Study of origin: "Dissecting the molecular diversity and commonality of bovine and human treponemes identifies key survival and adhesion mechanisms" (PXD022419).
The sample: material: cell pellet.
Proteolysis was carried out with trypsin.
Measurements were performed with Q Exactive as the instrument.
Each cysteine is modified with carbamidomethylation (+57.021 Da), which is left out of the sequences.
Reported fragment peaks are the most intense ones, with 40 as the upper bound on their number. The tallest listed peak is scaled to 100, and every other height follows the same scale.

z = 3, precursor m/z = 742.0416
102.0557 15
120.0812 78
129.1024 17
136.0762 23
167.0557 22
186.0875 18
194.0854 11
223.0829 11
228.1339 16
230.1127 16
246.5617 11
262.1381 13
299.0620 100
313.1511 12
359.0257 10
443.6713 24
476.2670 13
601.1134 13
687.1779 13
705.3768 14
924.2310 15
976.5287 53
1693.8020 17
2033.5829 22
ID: SSSSIEEMVANIASITQTIDK
Match probability: 60%
Alternatives: nothing close
Precursor neutral mass: 2223.103 Da
Peak labels: 976.5287 -> y9; 129.1024 -> y1-H2O; 102.0557 -> immonium E; 705.3768 -> y6; 262.1381 -> y2; 476.2670 -> y4